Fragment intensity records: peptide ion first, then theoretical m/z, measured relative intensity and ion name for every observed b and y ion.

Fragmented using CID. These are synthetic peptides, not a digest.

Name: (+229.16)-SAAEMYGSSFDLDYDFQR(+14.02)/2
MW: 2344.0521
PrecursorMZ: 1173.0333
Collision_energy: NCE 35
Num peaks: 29
388.24 110 b2
459.28 190 b3
464.26 519 y3
579.29 50 y4
588.32 579 b4
719.36 549 b5
742.35 979 y5
857.38 150 y6
882.42 490 b6
939.44 260 b7
970.46 929 y7
979.42 10 y16 2+
1026.48 270 b8
1085.49 210 y8
1113.51 140 b9
1232.56 160 y9
1260.58 90 b10
1319.59 240 y10
1375.60 999 b11
1406.62 180 y11
1463.64 629 y12
1488.69 160 b12
1603.71 839 b13
1626.71 380 y13
1757.75 280 y14
1766.78 90 b14
1881.81 460 b15
1886.79 100 y15
1957.83 90 y16

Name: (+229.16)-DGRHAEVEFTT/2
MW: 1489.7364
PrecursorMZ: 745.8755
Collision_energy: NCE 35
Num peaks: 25
221.11 10 y2
345.20 330 b1
368.18 10 y3
383.71 40 b5 2+
448.23 320 b6 2+
467.22 10 y8 2+
497.22 140 y4
497.77 130 b7 2+
545.27 40 y9 2+
558.32 100 b3
562.29 999 b8 2+
596.29 30 y5
635.82 959 b9 2+
686.35 619 b10 2+
695.38 470 b4
725.34 290 y6
766.42 50 b5
796.37 20 y7
895.46 60 b6
933.43 50 y8
994.53 70 b7
1089.53 30 y9
1123.57 80 b8
1146.55 370 y10
1270.64 40 b9

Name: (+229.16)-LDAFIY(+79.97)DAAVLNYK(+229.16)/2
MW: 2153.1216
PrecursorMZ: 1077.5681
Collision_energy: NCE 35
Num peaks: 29
343.25 50 b1
376.28 300 y1
458.28 609 b2
504.31 10 y7 2+
529.32 250 b3
539.34 230 y2
561.82 20 y8 2+
653.38 340 y3
676.39 420 b4
766.47 679 y4
789.47 280 b5
865.53 390 y5
906.44 60 y13 2+
936.57 370 y6
1007.61 999 y7
1032.50 350 b6
1122.64 140 y8
1147.53 709 b7
1218.56 250 b8
1289.60 400 b9
1365.67 260 y9
1388.67 430 b10
1478.75 170 y10
1501.75 130 b11
1615.80 70 b12
1625.82 170 y11
1696.85 410 y12
1778.86 90 b13
1811.88 50 y13

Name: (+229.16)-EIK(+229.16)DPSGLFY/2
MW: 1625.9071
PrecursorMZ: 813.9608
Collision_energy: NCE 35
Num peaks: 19
329.15 30 y2
359.21 70 b1
472.30 949 b2
521.32 20 b5 2+
564.84 90 b6 2+
586.29 40 y5
593.35 270 b7 2+
634.86 30 y9 2+
649.89 899 b8 2+
683.34 360 y6
723.42 999 b9 2+
798.37 20 y7
829.55 50 b3
944.58 799 b4
1128.67 10 b6
1155.62 40 y8
1185.69 20 b7
1268.71 50 y9
1298.77 20 b8

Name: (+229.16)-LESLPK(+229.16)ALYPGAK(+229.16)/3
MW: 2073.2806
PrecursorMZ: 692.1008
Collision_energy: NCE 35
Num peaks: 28
301.20 30 y4 2+
343.25 430 b1
376.28 70 y1
447.31 20 y2
472.30 70 b2
474.79 10 y7 2+
504.33 50 y3
559.33 50 b3
563.87 130 b6 2+
599.38 360 b7 2+
601.39 859 y4
653.42 10 y8 2+
655.93 739 b8 2+
672.41 120 b4
701.94 210 y9 2+
737.46 999 b9 2+
758.49 40 y10 2+
764.45 200 y5
785.98 10 b10 2+
802.00 230 y11 2+
814.49 40 b11 2+
850.01 40 b12 2+
866.52 150 y12 2+
877.53 90 y6
948.57 40 y7
1310.84 20 b8
1402.88 10 y9
1473.91 30 b9

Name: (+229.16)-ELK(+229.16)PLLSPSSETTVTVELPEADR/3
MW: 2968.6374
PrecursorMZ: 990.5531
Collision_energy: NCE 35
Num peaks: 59
359.21 73 b1
361.18 59 y3
415.21 162 y7 2+
463.81 29 b4 2+
472.30 73 b2
490.23 29 y4
515.26 15 y9 2+
520.35 279 b5 2+
576.89 411 b6 2+
587.28 485 y5
615.32 29 y11 2+
620.41 485 b7 2+
665.85 44 y12 2+
668.93 44 b8 2+
700.36 514 y6
712.45 162 b9 2+
730.37 15 y13 2+
755.97 162 b10 2+
773.88 29 y14 2+
817.40 44 y15 2+
820.49 529 b11 2+
829.55 925 b3
865.93 103 y16 2+
871.01 602 b12 2+
909.44 103 y17 2+
921.53 353 b13 2+
926.61 235 b4
928.47 397 y8
965.98 147 y18 2+
971.07 500 b14 2+
1021.59 279 b15 2+
1022.53 235 y19 2+
1029.52 999 y9
1039.69 88 b5
1071.13 235 b16 2+
1128.59 367 y10
1135.65 940 b17 2+
1152.78 264 b6
1192.19 382 b18 2+
1229.64 279 y11
1239.81 309 b7
1240.72 162 b19 2+
1249.68 73 y21 2+
1306.22 529 y22 2+
1330.68 353 y12
1336.86 15 b8
1340.76 44 b21 2+
1398.27 206 b22 2+
1423.89 29 b9
1459.73 88 y13
1510.92 15 b10
1546.76 73 y14
1633.79 44 y15
1639.97 44 b11
1730.84 279 y16
1741.01 15 b12
1817.88 147 y17
1930.96 29 y18
1941.13 29 b14

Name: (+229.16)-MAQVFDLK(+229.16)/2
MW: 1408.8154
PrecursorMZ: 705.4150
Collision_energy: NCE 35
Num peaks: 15
361.21 140 b1
376.28 130 y1
432.25 120 b2
489.36 889 y2
489.79 50 y6 2+
560.31 300 b3
604.39 110 y3
659.37 230 b4
751.46 300 y4
806.44 100 b5
850.52 170 y5
921.47 999 b6
978.58 110 y6
1034.55 100 b7
1049.62 250 y7

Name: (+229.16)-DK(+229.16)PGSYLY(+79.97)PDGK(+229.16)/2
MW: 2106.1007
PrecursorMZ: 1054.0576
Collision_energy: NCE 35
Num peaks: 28
345.20 110 b1
376.28 70 y1
433.30 999 y2
548.32 20 y3
610.36 20 b7 2+
645.38 400 y4
702.46 470 b2
703.33 180 y10 2+
731.87 30 b8 2+
799.51 30 b3
837.91 30 b10 2+
856.53 70 b4
866.42 20 b11 2+
881.96 410 y11 2+
888.41 80 y5
943.56 70 b5
1001.49 200 y6
1106.62 90 b6
1164.55 50 y7
1219.71 120 b7
1251.59 60 y8
1308.61 350 y9
1405.66 220 y10
1462.74 230 b8
1559.79 20 b9
1674.82 470 b10
1731.84 20 b11
1762.92 60 y11

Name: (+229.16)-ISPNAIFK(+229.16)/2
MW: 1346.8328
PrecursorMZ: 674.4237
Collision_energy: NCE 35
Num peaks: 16
343.25 480 b1
376.28 330 y1
430.29 589 b2
459.78 30 y6 2+
503.30 20 y7 2+
523.34 609 y2
527.34 10 b3
636.43 230 y3
641.38 120 b4
707.47 150 y4
712.42 230 b5
821.51 80 y5
825.50 310 b6
918.56 999 y6
972.57 200 b7
1005.59 949 y7

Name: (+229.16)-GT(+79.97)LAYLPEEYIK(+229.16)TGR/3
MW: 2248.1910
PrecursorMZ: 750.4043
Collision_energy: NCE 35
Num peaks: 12
468.21 10 b2
483.80 20 y6 2+
548.32 20 y7 2+
652.33 10 b4
661.37 30 y9 2+
717.91 999 y10 2+
799.44 30 y11 2+
815.39 10 b5
834.96 30 y12 2+
891.50 160 y13 2+
928.47 10 b6
1321.73 10 y9

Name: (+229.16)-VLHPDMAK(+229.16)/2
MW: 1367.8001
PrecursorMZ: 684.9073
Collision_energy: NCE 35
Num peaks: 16
329.24 260 b1
376.28 70 y1
395.72 20 y5 2+
442.32 420 b2
447.31 60 y2
464.25 20 y6 2+
520.79 20 y7 2+
578.35 440 y3
579.38 819 b3
693.38 70 y4
790.43 999 y5
791.46 759 b5
922.50 30 b6
927.49 200 y6
993.54 50 b7
1040.58 160 y7